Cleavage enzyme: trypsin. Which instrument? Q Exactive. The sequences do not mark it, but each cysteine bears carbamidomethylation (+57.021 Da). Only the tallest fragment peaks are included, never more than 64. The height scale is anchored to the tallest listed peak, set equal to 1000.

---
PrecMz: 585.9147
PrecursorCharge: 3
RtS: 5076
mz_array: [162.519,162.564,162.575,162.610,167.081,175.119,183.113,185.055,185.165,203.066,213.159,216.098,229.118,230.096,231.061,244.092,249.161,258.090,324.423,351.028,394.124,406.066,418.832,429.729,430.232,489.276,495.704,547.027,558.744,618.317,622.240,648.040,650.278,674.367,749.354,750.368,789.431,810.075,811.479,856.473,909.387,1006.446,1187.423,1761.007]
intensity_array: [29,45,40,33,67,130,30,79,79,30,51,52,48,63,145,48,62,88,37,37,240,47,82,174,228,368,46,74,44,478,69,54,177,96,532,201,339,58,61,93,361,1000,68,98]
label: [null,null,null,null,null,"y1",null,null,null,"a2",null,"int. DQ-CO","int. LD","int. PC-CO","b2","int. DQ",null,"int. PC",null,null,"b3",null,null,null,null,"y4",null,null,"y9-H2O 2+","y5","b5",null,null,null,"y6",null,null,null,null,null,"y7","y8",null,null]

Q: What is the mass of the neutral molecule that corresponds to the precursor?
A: It comes to 1754.722 Da, via (m/z − 1.00728) × 3.

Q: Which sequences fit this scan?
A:
1) DDYLDQPCMESINR (secure, 99%)

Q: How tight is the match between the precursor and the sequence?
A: Against the calculated m/z of 585.9153, the error is -1.0 ppm.